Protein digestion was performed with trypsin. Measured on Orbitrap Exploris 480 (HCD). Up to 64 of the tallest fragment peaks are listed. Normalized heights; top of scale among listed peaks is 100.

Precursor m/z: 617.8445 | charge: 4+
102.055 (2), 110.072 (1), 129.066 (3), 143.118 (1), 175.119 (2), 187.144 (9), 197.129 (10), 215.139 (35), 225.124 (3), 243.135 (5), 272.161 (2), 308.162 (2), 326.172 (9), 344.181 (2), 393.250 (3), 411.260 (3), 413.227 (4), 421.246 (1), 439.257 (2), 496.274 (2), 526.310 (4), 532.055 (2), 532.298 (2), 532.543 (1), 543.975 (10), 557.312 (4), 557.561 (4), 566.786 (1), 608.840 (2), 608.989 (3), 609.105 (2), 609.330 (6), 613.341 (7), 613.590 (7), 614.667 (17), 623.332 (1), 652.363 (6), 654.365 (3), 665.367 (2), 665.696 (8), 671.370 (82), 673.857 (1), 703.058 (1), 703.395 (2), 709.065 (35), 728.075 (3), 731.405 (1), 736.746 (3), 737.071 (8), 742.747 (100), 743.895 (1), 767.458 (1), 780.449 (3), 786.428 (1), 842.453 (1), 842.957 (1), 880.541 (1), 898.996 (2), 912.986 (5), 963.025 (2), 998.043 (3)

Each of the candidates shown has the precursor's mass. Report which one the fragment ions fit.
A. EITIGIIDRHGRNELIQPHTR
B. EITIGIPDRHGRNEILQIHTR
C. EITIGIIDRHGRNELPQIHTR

Answer: B (EITIGIPDRHGRNEILQIHTR).

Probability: 99%
Explained peaks:
m/z 742.747: y19+++
m/z 671.370: y17+++
m/z 709.065: y18+++
m/z 215.139: a2
m/z 614.667: y15+++
m/z 543.975: y13+++
m/z 326.172: b3-H2O
m/z 613.341: parent-H2O++++
m/z 613.590: parent-NH3++++
m/z 652.363: y16+++
m/z 243.135: b2
m/z 912.986: y15-NH3++
m/z 413.227: y3
m/z 557.561: y19++++ iso1
m/z 557.312: y19++++
m/z 526.310: y4
m/z 225.124: b2-H2O
m/z 780.449: y20+++
m/z 654.365: y5
m/z 998.043: y17-NH3++
m/z 496.274: b5-H2O
m/z 175.119: y1
m/z 102.055: a1
m/z 344.181: b3
m/z 532.055: y18++++
m/z 963.025: b17-H2O++
m/z 898.996: b16-H2O++
m/z 272.161: int TIG
m/z 439.257: b4-H2O
m/z 767.458: y6
m/z 880.541: y7
m/z 842.957: b15-H2O++ iso1
m/z 842.453: b15-H2O++
m/z 110.072: immonium H